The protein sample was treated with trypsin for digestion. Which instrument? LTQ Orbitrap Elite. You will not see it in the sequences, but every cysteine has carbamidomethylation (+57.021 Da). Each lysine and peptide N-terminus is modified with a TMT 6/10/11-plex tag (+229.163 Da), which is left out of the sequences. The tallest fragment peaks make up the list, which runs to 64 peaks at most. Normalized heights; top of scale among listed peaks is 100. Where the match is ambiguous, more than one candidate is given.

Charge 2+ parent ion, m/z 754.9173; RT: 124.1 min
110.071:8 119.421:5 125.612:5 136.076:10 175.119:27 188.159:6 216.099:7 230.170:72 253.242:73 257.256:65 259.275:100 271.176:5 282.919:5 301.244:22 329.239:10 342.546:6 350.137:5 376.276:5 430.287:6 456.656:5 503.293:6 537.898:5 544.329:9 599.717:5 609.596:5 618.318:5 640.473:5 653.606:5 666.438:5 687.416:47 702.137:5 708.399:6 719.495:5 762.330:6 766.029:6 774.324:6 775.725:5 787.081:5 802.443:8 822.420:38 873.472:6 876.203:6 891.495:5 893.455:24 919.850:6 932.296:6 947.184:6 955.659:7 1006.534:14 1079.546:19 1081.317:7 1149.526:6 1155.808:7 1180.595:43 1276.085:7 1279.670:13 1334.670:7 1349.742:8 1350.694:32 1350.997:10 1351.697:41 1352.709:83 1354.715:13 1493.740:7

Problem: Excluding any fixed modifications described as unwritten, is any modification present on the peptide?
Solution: None to report.

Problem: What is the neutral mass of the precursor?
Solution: 1507.820 Da = 2 × (m/z − 1.00728).

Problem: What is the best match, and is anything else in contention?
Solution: {"VTNYDALSQLR": "near certain, 99%"}

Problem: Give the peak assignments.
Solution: 136.076 immonium Y, 175.119 y1, 230.170 tag ion, 271.176 y2-17, 301.244 a1, 329.239 b1, 350.137 int. YDA, 430.287 b2, 503.293 y4, 544.329 b3, 687.416 y6, 802.443 y7, 822.420 b5, 893.455 b6, 1006.534 b7, 1079.546 y9, 1180.595 y10

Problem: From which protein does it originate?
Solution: Collagen, type VI, alpha (MGAL_10B022863, A0A8B6H779), residues 5525 to 5535.

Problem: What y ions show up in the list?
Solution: y1, y4, y6, y7, y9 and y10.